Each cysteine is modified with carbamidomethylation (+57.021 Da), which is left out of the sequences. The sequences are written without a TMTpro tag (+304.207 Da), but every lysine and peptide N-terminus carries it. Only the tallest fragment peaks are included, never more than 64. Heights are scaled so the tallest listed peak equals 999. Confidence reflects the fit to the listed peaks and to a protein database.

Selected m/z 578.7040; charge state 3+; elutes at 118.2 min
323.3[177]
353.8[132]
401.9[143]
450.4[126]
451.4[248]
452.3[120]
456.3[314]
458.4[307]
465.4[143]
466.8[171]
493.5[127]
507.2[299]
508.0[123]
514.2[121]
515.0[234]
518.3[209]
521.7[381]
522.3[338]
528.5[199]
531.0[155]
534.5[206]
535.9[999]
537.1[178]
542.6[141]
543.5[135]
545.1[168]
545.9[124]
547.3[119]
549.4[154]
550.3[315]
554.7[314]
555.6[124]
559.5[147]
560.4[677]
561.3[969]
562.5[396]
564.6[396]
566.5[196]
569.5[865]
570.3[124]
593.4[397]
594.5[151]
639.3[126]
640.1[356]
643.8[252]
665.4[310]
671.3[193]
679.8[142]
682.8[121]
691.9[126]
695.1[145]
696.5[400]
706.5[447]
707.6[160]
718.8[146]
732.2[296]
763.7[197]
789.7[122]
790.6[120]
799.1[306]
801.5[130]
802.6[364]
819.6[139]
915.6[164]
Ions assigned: 456.3 [y4+] | 593.4 [y5+ +H] | 706.5 [y6+ +L] | 353.8 [y6++] | 819.6 [y7+ +I] | 466.8 [y8++ +L] | 560.4 [b3+ +LAA] | 802.6 [b5+ +LE] | 458.4 [b6++ +L] | 515.0 [b7++ +I] | 640.1 [b9++ +LH] | 696.5 [b10++ +L] | 732.2 [b11++ +A] | 915.6 [b6+ or y8-NH3+] | 594.5 [y5+ isotope] | 707.6 [y6+ isotope]
Peptide: LAALELILHLAPR
Match confidence: secure, 99%
Modified residues: only the fixed ones; Elemental formula: C75[13C]7H141N19[15N]2O19; Monoisotopic mass: 1733.0888 Da; Error: +0.8 ppm; Share of listed intensity explained: 29%; Protein's organism: Homo sapiens; Order not shown by the fragments: L1-A3, L4-E5, P12-R13

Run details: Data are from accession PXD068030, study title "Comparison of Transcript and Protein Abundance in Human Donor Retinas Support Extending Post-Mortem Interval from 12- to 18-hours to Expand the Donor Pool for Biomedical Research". The sample was taken from Homo sapiens. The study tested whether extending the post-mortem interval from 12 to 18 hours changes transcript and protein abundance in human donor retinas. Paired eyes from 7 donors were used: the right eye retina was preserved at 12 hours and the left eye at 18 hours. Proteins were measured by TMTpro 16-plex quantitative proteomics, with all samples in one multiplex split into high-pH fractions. The peptides result from digestion with trypsin. The fragmentation method was CID, and the measurements were made on Orbitrap Eclipse. Fragment masses are of low resolution, good to about 0.5 m/z.